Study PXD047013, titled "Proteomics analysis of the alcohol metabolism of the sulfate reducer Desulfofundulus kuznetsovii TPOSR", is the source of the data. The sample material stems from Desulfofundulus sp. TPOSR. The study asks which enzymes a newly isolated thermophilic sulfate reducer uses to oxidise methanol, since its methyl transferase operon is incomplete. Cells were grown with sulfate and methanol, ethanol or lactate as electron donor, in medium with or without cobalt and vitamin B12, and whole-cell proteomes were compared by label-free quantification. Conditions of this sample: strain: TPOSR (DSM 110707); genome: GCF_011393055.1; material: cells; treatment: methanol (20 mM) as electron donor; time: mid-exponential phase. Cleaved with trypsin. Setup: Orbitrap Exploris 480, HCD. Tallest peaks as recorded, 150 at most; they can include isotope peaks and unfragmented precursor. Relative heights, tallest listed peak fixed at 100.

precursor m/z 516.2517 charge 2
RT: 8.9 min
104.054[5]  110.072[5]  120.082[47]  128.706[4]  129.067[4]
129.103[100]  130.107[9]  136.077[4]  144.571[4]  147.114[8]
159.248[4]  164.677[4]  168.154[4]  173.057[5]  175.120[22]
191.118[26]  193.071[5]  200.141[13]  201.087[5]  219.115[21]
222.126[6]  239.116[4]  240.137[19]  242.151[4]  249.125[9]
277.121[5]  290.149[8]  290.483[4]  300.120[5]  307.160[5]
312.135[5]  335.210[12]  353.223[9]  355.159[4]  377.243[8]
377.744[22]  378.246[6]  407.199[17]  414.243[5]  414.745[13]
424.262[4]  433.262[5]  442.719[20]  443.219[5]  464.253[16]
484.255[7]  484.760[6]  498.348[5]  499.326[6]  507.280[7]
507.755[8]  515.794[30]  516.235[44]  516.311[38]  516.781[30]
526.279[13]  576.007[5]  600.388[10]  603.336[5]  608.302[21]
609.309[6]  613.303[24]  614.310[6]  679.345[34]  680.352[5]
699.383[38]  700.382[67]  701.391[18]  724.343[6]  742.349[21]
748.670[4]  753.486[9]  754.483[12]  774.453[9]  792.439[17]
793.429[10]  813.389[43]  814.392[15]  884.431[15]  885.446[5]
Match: FAAESHVDR
P(correct): 0.99
Mods: none; Molecular formula: C44H66N14O15; Calculated monoisotopic mass: 1030.4832 Da; Matched intensity: 28%; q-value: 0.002; Protein match: dTDP-glucose 4,6-dehydratase (SAMN02745219_01296, A0A1M6EVK8); Specificity: one end was not made by the enzyme; Residues the ladder does not order: H6-V7
Peak assignments: 175.12 = y1 +R, 526.28 = y4 +HVD, 613.30 = y5 +S, 307.16 = y5++, 813.39 = y7 +AE, 407.20 = y7++, 884.43 = y8 +A, 442.72 = y8++, 219.12 = b2 +FA, 290.15 = b3 +A, 742.35 = b7, 724.34 = b7-H2O, 191.12 = a2, 110.07 = immonium H, 120.08 = immonium F, 443.22 = y8++ M+1, 614.31 = y5 M+1, 814.39 = y7 M+1